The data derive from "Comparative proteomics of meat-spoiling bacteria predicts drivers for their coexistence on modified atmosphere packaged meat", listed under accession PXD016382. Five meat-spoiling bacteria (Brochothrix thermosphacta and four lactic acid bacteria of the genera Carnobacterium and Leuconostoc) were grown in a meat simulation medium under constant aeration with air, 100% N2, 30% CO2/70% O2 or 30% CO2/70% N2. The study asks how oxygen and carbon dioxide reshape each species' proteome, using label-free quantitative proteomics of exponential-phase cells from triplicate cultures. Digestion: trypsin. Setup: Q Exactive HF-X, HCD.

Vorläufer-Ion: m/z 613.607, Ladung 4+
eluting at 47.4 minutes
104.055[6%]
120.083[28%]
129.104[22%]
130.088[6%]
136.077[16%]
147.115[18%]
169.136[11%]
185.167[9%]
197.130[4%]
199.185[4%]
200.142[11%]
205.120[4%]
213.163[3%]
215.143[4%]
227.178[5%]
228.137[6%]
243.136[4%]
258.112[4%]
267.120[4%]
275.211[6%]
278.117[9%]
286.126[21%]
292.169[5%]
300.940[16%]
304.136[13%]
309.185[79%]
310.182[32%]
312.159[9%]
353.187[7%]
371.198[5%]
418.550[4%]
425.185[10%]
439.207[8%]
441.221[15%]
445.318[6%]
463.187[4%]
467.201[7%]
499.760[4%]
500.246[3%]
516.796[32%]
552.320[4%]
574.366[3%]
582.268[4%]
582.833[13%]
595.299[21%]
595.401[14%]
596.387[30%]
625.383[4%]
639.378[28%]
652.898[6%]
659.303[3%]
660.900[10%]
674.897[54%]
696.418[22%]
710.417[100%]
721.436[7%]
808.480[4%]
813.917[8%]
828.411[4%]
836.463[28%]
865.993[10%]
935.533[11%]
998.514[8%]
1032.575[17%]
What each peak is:
| m/z | ion |
|---|---|
| 147.115 | y1 +K |
| 275.211 | y2 +K |
| 445.318 | y4 +AV |
| 574.366 | y5 +E |
| 721.436 | y6 +F |
| 836.463 | y7 +D |
| 935.533 | y8 +V |
| 516.796 | y9^2 +P |
| 552.320 | y10^2 +A |
| 292.169 | b5^2 |
| 582.833 | b11^2 |
| 639.378 | b12^2 +L |
| 674.897 | b13^2 +A |
| 710.417 | b14^2 +A |
| 808.480 | b16^2 +PV |
| 865.993 | b17^2 +D |
| 129.104 | y1-18 |
| 130.088 | y1-17 |
| 169.136 | int(PV-28) |
| 197.130 | int(PV) |
| 215.143 | int(IT) |
| 312.159 | int(PVD) |
| 463.187 | int(DFEA) |
| 120.083 | imm. F |
Candidate peptides:
* DRTPITVRPGALAAPVDFEAVKK: 99%
Elemental formula: C110H183N31O32
Calculated mass: 2450.3645 Da
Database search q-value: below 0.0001
Organism: Carnobacterium divergens
Precursor neutral mass: 2450.399 Da
Stretches of unproven order: D1-I5, T6-A11, A20-V21